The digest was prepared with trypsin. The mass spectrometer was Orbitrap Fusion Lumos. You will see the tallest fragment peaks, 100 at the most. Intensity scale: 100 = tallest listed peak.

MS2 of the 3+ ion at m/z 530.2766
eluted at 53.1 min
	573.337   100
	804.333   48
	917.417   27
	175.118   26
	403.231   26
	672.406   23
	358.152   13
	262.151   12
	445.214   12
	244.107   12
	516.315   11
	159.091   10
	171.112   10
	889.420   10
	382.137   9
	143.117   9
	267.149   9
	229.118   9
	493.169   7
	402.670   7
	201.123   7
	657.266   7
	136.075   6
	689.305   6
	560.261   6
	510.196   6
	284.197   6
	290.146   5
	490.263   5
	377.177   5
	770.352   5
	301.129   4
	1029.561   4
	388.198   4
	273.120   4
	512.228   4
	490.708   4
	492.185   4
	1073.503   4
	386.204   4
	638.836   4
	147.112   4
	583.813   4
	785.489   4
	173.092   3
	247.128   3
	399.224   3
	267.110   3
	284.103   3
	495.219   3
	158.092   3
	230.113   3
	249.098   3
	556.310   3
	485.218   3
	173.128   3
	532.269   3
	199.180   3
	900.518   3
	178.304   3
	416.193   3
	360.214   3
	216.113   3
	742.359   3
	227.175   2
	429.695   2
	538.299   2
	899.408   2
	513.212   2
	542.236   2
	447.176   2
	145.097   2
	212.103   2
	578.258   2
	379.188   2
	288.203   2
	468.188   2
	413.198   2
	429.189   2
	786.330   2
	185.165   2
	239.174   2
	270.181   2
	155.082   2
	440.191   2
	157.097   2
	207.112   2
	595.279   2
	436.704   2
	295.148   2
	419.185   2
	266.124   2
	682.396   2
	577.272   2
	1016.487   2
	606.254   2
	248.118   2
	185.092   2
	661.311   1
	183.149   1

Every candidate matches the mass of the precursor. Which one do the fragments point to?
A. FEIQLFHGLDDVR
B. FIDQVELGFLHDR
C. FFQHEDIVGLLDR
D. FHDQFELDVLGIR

FFQHEDIVGLLDR, choice C. How many b and y ions match? 1 for A, 2 for B, 18 for C and 7 for D.

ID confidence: 0.99
Matched peaks: y5 = 573.337; b6 = 804.333; b7 = 917.417; y1 = 175.118; y3 = 403.231; y6 = 672.406; y4 = 516.315; internal-GL = 171.112; a7 = 889.420; internal-HED = 382.137; internal-GL-28 = 143.117; a2 = 267.149; internal-DI = 229.118; b6^2 = 402.670; internal-DI-28 = 201.123; b5 = 689.305; b4 = 560.261; internal-QHED = 510.196; internal-GLL = 284.197; y2 = 290.146; y9 = 1029.561; y2-17 = 273.120; b9 = 1073.503; y3-17 = 386.204; y11-18^2 = 638.836; y10^2 = 583.813; y7 = 785.489; internal-GLLD = 399.224; internal-HE = 267.110; internal-HEDI = 495.219; y1-17 = 158.092; internal-HE-18 = 249.098; y5-17 = 556.310; a4 = 532.269; internal-LL-28 = 199.180; y8 = 900.518; internal-LL = 227.175; b7-18 = 899.408; internal-FQHE = 542.236; internal-IVG = 270.181; internal-VG = 157.097; b2 = 295.148; internal-QH = 266.124; b8 = 1016.487; a5 = 661.311